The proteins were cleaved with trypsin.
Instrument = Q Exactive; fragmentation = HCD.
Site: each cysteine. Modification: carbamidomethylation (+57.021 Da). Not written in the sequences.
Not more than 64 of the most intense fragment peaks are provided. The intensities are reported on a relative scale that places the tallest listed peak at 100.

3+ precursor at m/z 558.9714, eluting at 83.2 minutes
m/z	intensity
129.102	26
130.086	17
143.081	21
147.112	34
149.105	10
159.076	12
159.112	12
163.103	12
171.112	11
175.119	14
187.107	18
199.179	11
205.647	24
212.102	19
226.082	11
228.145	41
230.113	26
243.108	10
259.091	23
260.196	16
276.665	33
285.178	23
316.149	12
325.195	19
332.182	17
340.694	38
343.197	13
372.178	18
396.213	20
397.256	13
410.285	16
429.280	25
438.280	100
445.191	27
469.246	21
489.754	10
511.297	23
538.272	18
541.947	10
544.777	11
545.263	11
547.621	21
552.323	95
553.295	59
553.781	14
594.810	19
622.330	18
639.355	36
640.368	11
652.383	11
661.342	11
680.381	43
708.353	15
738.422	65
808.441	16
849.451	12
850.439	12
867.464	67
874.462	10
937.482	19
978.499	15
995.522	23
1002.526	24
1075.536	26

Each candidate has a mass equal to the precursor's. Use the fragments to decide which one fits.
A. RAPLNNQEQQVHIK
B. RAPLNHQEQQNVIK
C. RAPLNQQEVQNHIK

C (RAPLNQQEVQNHIK).

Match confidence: 99%
Explained peaks: 147.112: y1, 260.196: y2, 397.256: y3, 511.297: y4, 639.355: y5, 738.422: y6, 867.464: y7, 995.522: y8, 228.145: b2, 325.195: b3, 163.103: b3(2+), 438.280: b4, 552.323: b5, 276.665: b5(2+), 680.381: b6, 340.694: b6(2+), 808.441: b7, 937.482: b8, 469.246: b8(2+), 708.353: b12(2+), 129.102: y1-H2O, 130.086: y1-NH3, 622.330: y5-NH3, 849.451: y7-H2O, 850.439: y7-NH3, 978.499: y8-NH3, 489.754: y8-NH3(2+), 553.781: y9-NH3(2+), 332.182: b6-NH3(2+), 396.213: b7-NH3(2+), 410.285: a4, 652.383: a6, 553.295: precursor-NH3(3+), 243.108: internal-NQ